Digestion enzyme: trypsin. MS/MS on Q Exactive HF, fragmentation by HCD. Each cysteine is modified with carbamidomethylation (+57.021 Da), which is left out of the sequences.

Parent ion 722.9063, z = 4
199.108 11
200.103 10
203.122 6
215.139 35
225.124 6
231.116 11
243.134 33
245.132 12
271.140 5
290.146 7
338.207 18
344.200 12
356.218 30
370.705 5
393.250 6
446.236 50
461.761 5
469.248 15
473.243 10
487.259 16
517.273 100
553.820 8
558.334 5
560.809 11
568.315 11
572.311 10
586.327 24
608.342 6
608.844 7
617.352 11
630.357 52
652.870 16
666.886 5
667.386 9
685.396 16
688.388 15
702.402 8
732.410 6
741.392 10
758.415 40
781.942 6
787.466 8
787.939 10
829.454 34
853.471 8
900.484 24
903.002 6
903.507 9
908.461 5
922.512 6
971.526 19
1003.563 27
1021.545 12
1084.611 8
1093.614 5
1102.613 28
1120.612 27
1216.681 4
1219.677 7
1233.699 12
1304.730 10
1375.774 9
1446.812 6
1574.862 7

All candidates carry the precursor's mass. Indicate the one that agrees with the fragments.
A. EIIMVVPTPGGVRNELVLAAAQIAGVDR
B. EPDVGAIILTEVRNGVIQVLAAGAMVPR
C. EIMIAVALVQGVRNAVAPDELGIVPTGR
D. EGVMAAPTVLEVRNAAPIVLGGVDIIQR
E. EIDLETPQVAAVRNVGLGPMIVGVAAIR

A. Per candidate, the matched b and y ions number 19 for A, 0 for B, 2 for C, 0 for D and 2 for E.

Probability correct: 99%
Peak annotations: 290.146 y2, 446.236 y4, 517.273 y5, 630.357 y6, 758.415 y7, 829.454 y8, 900.484 y9, 971.526 y10, 1084.611 y11, 1003.563 y20++, 1102.613 y22++, 243.134 b2, 356.218 b3, 487.259 b4, 586.327 b5, 685.396 b6, 732.410 b14++, 853.471 b16++, 903.002 b17++, 741.392 y7-NH3, 370.705 y7-H2O++, 1093.614 y22-H2O++, 225.124 b2-H2O, 338.207 b3-H2O, 469.248 b4-H2O, 568.315 b5-H2O, 667.386 b6-H2O, 215.139 a2, 558.334 a5, 199.108 internal-PT, 200.103 internal-AQ, 203.122 internal-MV-CO, 231.116 internal-MV, 245.132 internal-IM, 271.140 internal-AAQ, 344.200 internal-IMV, 903.507 b17++ 13C